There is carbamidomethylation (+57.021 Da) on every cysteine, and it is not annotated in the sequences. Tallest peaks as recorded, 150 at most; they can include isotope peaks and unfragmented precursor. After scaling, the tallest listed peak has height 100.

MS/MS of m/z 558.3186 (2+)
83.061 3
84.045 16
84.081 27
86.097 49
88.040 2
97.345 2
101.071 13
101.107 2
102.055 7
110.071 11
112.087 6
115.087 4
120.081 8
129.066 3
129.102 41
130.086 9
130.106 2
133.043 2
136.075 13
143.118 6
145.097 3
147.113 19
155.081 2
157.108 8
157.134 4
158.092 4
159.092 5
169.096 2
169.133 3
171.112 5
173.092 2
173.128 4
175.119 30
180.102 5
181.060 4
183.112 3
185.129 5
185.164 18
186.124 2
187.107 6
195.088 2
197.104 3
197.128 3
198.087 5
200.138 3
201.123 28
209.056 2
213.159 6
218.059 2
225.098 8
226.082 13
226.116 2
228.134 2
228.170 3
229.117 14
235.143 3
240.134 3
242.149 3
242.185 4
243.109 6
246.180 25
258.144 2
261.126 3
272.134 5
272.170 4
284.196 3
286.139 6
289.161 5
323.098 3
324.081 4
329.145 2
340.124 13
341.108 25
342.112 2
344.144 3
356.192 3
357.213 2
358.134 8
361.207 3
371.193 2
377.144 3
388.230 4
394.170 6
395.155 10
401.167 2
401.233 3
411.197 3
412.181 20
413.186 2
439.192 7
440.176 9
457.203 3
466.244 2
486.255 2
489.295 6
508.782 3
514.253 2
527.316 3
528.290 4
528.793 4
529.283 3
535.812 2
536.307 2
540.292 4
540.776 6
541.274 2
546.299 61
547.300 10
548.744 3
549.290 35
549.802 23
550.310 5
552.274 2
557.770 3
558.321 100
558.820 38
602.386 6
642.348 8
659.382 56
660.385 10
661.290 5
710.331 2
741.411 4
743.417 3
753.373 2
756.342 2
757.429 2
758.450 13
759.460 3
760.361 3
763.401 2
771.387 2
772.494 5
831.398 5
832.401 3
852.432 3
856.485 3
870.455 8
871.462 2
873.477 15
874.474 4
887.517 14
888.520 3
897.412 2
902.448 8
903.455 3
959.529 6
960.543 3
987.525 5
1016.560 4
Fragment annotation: prec 2+ at 558.321; imm. L/I at 86.097; y1-H2O at 129.102; prec 2+ iso1 at 558.820; a2 at 201.123; imm. K-NH3 at 84.081; y2 at 246.180; prec-NH3 2+ at 549.802; y1 at 147.113; imm. E-H2O at 84.045; y8 at 887.517; b2 at 229.117; y1-NH3 at 130.086; b8 at 870.455; imm. E at 102.055; y5 at 602.386; int DGI at 286.139; y7 at 772.494; y9 at 1016.560; y8 iso1 at 888.520; int GII at 284.196; y3 at 361.207; y2-H2O at 228.170; y9 2+ at 508.782; b3 at 344.144; y1-H2O iso1 at 130.106; b8 iso1 at 871.462; a5 at 486.255; b5 at 514.253; imm. D at 88.040; imm. K at 101.107; int IKD at 357.213; b4 at 401.167
Match: VEDGIIKDVK - very high
Mods: none
Elemental formula: C49H86N12O17
Monoisotopic mass: 1114.6234 Da
Precursor mass error: -0.7 ppm
Intensity explained: 39%
Backbone bonds with an ion: 8 of 9
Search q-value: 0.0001
Taxon: Moorella thermoacetica
Order not fixed by the main ion series: I6-K7
Looks chimeric with: QNDVLGTVNR, 2+, precursor 558.29. Ions: y1 at 175.119; b2 at 243.109; y2 at 289.161; b3 at 358.134; y3 at 388.230; b4 at 457.203; y5 at 546.299; y6 at 659.382; y7 at 758.450; y8 at 873.477; y9 at 987.525

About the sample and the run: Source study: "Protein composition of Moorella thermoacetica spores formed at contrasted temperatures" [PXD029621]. Species: Moorella thermoacetica ATCC 39073. The digestion used trypsin. MS2 spectra: HCD, acquired on Exactive Plus.